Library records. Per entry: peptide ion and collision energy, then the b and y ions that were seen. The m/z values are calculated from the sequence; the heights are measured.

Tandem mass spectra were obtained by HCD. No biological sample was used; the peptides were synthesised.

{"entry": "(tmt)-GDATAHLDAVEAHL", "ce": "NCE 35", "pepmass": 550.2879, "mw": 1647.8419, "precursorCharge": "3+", "peaks": {"132.1019": [1, "y1"], "269.1608": [48, "y2"], "340.1979": [18, "y3"], "391.7034": [63, "b6 2+"], "402.2186": [14, "b2"], "448.2454": [14, "b7 2+"], "469.2405": [7, "y4"], "473.2557": [8, "b3"], "502.7616": [7, "y9 2+"], "505.7589": [90, "b8 2+"], "538.2802": [1, "y10 2+"], "541.2774": [87, "b9 2+"], "568.3090": [6, "y5"], "574.3034": [31, "b4"], "590.8116": [29, "b10 2+"], "639.3461": [8, "y6"], "645.3405": [100, "b5"], "655.3329": [44, "b11 2+"], "681.8361": [4, "y13 2+"], "690.8515": [20, "b12 2+"], "754.3730": [17, "y7"], "782.3994": [9, "b6"], "867.4570": [11, "y8"], "895.4835": [1, "b7"], "1004.5160": [1, "y9"]}}

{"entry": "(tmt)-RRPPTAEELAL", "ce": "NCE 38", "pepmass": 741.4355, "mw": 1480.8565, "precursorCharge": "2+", "peaks": {"132.1019": [11, "y1"], "203.1390": [17, "y2"], "316.2231": [1, "y3"], "386.2713": [15, "b1"], "419.2664": [3, "b5 2+"], "454.7850": [5, "b6 2+"], "519.3063": [36, "b7 2+"], "542.3724": [23, "b2"], "583.8276": [100, "b8 2+"], "640.3696": [32, "b9 2+"], "675.8882": [21, "b10 2+"], "940.4986": [12, "y9"], "1037.6053": [2, "b7"], "1096.5997": [6, "y10"], "1166.6479": [2, "b8"]}}

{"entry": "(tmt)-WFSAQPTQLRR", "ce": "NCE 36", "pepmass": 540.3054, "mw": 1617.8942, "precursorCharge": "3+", "peaks": {"166.1137": [1, "y2 2+"], "175.1190": [100, "y1"], "222.6557": [2, "y3 2+"], "286.6850": [4, "y4 2+"], "331.2201": [4, "y2"], "337.2088": [2, "y5 2+"], "385.7352": [43, "y6 2+"], "416.2495": [32, "b1"], "444.3041": [5, "y3"], "449.7645": [5, "y7 2+"], "485.2831": [7, "y8 2+"], "528.7991": [9, "y9 2+"], "563.3179": [38, "b2"], "572.3627": [7, "y4"], "602.3333": [24, "y10 2+"], "650.3500": [70, "b3"], "673.4104": [9, "y5"], "721.3871": [70, "b4"], "722.8986": [23, "b10 2+"], "770.4631": [37, "y6"], "849.4457": [38, "b5"], "898.5217": [3, "y7"], "969.5588": [4, "y8"], "1047.5461": [5, "b7"], "1056.5908": [3, "y9"], "1175.6046": [1, "b8"], "1203.6593": [2, "y10"], "1288.6887": [3, "b9"]}}

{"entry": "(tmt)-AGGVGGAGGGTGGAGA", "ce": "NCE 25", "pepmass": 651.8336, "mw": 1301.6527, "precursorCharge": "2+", "peaks": {"147.0764": [41, "y2"], "218.1135": [32, "y3"], "275.1350": [26, "y4"], "301.2073": [9, "b1"], "332.1565": [35, "y5"], "415.2502": [9, "b3"], "433.2041": [18, "y6"], "490.2256": [15, "y7"], "514.3187": [59, "b4"], "547.2471": [9, "y8"], "571.3401": [29, "b5"], "604.2686": [24, "y9"], "628.3616": [29, "b6"], "699.3987": [100, "b7"], "756.4202": [59, "b8"], "789.3486": [12, "y12"], "813.4417": [53, "b9"], "870.4631": [53, "b10"], "971.5108": [76, "b11"], "1028.5322": [53, "b12"], "1085.5537": [44, "b13"], "1156.5908": [12, "b14"]}}

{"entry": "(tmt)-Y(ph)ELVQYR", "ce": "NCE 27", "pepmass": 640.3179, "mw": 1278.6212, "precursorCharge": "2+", "peaks": {"175.1190": [85, "y1"], "338.1823": [58, "y2"], "466.2408": [66, "y3"], "473.1999": [15, "b1"], "565.3093": [20, "y4"], "602.2424": [20, "b2"], "678.3933": [29, "y5"], "715.3265": [53, "b3"], "814.3950": [100, "b4"], "942.4535": [78, "b5"], "1105.5168": [41, "b6"]}}

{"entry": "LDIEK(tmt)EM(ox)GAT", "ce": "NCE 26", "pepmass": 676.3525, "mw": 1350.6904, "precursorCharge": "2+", "peaks": {"120.0655": [5, "y1"], "229.1183": [17, "b2"], "342.2024": [8, "b3"], "395.1595": [14, "y4"], "414.7551": [5, "b5 2+"], "471.2449": [11, "b4"], "479.2764": [17, "b6 2+"], "505.7549": [8, "y7 2+"], "524.2021": [11, "y5"], "552.7941": [47, "b7 2+"], "562.2969": [34, "y8 2+"], "581.3048": [36, "b8 2+"], "616.8234": [100, "b9 2+"], "828.5028": [38, "b5"], "881.4600": [25, "y6"], "957.5454": [25, "b6"], "1010.5026": [12, "y7"], "1104.5808": [9, "b7"], "1123.5867": [5, "y8"]}}

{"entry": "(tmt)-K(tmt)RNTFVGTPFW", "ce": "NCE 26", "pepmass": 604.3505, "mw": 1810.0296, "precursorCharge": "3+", "peaks": {"205.0972": [19, "y1"], "352.1656": [4, "y2"], "449.2183": [12, "y3"], "553.3478": [2, "b5 2+"], "602.8820": [5, "b6 2+"], "631.3927": [5, "b7 2+"], "681.9165": [79, "b8 2+"], "730.4429": [3, "b9 2+"], "803.9771": [100, "b10 2+"]}}

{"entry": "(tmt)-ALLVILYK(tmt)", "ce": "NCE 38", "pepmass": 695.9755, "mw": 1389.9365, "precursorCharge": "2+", "peaks": {"301.2073": [70, "b1"], "376.2757": [58, "y1"], "414.2914": [82, "b2"], "527.3754": [100, "b3"], "539.3391": [67, "y2"], "626.4438": [96, "b4"], "652.4232": [63, "y3"], "739.5280": [62, "b5"], "765.5072": [67, "y4"], "852.6120": [30, "b6"], "864.5756": [45, "y5"], "977.6597": [27, "y6"], "1015.6753": [8, "b7"], "1090.7438": [16, "y7"]}}

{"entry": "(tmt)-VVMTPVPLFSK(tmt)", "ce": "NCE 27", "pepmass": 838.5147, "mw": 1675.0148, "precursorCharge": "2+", "peaks": {"329.2386": [86, "b1"], "376.2757": [18, "y1"], "410.7601": [3, "y5 2+"], "428.3070": [66, "b2"], "463.3078": [20, "y2"], "559.3475": [58, "b3"], "610.3762": [14, "y3"], "660.3952": [100, "b4"], "674.3990": [1, "y10 2+"], "723.4603": [1, "y4"], "820.5130": [62, "y5"], "856.5164": [33, "b6"], "919.5814": [3, "y6"], "1016.6342": [54, "y7"], "1066.6532": [3, "b8"], "1117.6819": [16, "y8"], "1213.7217": [3, "b9"], "1248.7223": [14, "y9"], "1300.7537": [1, "b10"], "1347.7908": [15, "y10"]}}